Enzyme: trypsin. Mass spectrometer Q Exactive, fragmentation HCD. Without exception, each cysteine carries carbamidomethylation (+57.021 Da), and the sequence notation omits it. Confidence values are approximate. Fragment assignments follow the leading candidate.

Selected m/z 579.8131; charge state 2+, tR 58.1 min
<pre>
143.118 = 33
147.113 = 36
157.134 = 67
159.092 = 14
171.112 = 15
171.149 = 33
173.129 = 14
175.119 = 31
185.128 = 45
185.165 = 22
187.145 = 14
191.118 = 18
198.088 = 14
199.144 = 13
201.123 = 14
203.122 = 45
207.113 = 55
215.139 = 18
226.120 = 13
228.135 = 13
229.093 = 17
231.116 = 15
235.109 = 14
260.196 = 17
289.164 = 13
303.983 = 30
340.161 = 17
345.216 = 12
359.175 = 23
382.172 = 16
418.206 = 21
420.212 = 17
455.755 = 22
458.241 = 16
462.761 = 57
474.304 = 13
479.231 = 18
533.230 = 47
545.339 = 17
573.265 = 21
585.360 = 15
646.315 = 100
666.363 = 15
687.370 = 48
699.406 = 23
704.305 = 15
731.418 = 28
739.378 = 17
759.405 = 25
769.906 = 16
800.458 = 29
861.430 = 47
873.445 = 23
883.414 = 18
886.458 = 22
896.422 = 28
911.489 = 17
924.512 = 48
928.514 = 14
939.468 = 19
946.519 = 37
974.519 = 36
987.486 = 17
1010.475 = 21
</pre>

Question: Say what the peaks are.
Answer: y1 = 147.113, y2-NH3 = 201.123, a2 = 203.122, b2 = 231.116, b3 = 359.175, y4 = 420.212, y9-H2O²⁺ = 455.755, y7 = 687.370, y8 = 800.458, y9-NH3 = 911.489, y9 = 928.514

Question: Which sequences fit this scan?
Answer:
* MVQLGPISDAK (prob. 99%)